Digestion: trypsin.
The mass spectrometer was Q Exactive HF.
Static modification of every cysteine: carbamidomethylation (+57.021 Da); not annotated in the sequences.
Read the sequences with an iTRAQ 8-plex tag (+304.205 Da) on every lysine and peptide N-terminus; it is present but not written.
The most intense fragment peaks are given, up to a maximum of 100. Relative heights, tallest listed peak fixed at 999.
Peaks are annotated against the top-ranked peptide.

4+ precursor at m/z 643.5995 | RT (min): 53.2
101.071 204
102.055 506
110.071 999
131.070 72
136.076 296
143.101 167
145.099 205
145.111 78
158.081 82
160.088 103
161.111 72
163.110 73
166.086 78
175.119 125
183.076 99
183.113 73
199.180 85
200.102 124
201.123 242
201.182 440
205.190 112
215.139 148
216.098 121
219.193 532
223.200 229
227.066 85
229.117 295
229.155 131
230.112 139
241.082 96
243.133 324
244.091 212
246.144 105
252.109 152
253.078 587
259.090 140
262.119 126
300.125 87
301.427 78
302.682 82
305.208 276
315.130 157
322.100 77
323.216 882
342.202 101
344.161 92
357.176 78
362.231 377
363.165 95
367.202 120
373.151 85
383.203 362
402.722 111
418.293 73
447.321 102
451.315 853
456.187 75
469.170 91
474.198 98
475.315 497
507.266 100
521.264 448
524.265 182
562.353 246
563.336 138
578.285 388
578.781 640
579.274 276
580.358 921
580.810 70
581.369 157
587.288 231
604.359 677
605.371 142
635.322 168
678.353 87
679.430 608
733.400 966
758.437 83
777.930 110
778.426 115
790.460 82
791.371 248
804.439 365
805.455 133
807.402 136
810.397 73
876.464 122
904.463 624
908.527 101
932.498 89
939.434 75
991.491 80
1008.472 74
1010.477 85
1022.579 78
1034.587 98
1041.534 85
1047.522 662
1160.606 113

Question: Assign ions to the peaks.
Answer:
m/z 733.400: b4
m/z 580.358: y2
m/z 451.315: y1
m/z 604.359: b3
m/z 1047.522: b7
m/z 679.430: y3
m/z 102.055: imm E
m/z 475.315: b2
m/z 362.231: b1
m/z 804.439: b5
m/z 562.353: y2-H2O
m/z 101.071: imm Q
m/z 315.130: internal AQD
m/z 563.336: y2-NH3
m/z 1160.606: b8
m/z 447.321: a2
m/z 908.527: y5
m/z 342.202: internal DIL
m/z 363.165: internal FNT
m/z 932.498: b6
m/z 790.460: y4-NH3
m/z 1022.579: y6
m/z 357.176: internal QDI

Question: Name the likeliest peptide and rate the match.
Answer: GLEEAQDILEFNTQVEK, high, 99%
Probably co-isolated: GMTSEEALEDFLQR, 3+, precursor 643.99. Ions: y1 175.119, y5 678.353, y6 807.402, b5 810.397, b6 939.434, b7 1010.477